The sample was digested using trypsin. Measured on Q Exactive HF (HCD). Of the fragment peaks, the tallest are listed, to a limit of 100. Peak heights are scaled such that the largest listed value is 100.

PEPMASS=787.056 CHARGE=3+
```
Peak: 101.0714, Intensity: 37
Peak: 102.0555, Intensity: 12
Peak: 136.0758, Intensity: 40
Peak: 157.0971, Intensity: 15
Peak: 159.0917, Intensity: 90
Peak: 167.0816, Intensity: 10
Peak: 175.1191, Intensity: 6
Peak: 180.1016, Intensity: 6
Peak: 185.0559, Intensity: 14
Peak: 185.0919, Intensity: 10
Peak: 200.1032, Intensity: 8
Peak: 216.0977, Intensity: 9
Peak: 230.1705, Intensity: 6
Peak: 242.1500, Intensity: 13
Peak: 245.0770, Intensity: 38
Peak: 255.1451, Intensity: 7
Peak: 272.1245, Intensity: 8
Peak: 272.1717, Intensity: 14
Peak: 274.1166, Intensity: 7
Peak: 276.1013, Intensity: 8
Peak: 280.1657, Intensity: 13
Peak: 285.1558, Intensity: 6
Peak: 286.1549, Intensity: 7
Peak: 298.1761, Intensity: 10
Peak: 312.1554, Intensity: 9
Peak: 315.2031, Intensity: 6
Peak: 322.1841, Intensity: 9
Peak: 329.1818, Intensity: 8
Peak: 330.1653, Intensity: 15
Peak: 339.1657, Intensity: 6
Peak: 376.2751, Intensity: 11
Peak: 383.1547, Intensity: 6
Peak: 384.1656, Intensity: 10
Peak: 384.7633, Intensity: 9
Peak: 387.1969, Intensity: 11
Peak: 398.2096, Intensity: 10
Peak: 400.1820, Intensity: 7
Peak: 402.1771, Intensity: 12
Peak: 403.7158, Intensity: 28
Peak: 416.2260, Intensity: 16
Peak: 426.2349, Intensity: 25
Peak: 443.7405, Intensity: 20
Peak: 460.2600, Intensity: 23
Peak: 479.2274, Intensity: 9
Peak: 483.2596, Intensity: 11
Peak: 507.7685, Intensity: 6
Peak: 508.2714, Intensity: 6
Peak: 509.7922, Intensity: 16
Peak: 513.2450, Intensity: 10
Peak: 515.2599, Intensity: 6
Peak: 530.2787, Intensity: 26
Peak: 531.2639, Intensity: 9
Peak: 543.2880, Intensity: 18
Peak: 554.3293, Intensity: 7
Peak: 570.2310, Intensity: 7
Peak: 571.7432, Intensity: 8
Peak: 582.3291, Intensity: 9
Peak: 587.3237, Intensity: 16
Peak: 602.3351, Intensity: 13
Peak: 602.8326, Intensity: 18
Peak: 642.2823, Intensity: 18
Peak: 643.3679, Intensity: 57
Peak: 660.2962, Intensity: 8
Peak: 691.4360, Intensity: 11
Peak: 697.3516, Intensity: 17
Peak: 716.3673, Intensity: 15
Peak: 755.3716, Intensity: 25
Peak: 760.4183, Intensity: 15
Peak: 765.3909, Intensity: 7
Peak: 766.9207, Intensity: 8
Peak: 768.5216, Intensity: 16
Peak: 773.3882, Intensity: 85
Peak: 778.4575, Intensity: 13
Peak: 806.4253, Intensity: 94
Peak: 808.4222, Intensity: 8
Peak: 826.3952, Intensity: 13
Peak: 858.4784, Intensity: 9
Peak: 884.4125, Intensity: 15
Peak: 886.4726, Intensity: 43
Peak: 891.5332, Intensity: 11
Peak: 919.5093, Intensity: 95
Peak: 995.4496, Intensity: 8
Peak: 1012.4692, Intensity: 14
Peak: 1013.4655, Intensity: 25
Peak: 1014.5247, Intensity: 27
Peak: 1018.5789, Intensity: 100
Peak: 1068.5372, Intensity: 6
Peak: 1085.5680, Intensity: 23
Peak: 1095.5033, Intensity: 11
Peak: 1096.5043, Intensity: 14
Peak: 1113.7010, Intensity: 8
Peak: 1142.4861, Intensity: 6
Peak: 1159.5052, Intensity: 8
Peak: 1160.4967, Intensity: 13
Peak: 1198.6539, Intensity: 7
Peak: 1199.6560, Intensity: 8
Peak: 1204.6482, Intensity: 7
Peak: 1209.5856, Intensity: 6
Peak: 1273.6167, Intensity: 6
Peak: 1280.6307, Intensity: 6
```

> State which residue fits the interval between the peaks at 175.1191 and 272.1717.
Difference 97.0526, in line with proline (P) (residue mass 97.0528).

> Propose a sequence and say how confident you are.
[TMT6plex]-DLEEGIQALMQELEDGSPR
Match confidence: 90%

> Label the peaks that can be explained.
imm. Q = 101.0714, imm. E = 102.0555, y1 = 175.1191, y4-17^2 = 200.1032, whole tag = 230.1705, y2-17 = 255.1451, y2 = 272.1717, y7^2 = 387.1969, y4 = 416.2260, y5-18 = 513.2450, b3 = 587.3237, y6-18 = 642.2823, y6 = 660.2962, b4 = 716.3673, b5-18 = 755.3716, b5 = 773.3882, a6 = 858.4784, y8-18 = 884.4125, b6 = 886.4726, y9-18 = 1012.4692, b7 = 1014.5247, b8-17 = 1068.5372, b8 = 1085.5680, b9 = 1198.6539, b9 M+1 = 1199.6560

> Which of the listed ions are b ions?
b3, b4, b5, b6, b7, b8 and b9.

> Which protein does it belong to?
Somatotropin (Gh1, P01244), residues 140 to 158.

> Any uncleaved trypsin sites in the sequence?
Zero.

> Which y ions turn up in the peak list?
y1, y2, y4, y6 and y7.